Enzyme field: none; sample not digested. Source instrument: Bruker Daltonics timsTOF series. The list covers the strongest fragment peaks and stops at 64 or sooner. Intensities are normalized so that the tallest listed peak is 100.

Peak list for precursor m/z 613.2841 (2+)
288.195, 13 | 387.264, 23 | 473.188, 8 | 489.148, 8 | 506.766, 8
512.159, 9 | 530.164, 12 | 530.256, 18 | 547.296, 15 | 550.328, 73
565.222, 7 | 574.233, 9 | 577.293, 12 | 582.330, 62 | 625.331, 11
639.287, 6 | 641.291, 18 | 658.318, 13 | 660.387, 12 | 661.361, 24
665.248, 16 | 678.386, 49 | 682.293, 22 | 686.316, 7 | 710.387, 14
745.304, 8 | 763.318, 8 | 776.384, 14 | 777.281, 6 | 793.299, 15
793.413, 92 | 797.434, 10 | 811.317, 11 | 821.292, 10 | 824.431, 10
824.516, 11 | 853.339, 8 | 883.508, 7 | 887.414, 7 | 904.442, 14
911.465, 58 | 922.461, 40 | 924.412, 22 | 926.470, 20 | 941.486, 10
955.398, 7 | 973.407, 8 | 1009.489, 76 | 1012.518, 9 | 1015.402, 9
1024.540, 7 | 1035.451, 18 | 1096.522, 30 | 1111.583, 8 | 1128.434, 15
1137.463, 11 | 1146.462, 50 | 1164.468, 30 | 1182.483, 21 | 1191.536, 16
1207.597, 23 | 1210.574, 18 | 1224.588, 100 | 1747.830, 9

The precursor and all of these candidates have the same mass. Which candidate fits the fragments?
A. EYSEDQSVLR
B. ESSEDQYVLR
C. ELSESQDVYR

B, which is ESSEDQYVLR. Count the b and y ions that match: 3 for A, 8 for B and 1 for C.

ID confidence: confident, 99%
Interpreted peaks:
y2 288.195
y3 387.264
b5-H2O 530.164
y4 550.328
y5-NH3 661.361
y5 678.386
y6-NH3 776.384
y6 793.413
b7-H2O 821.292
y7-H2O 904.442
y7 922.461
y8 1009.489
y9 1096.522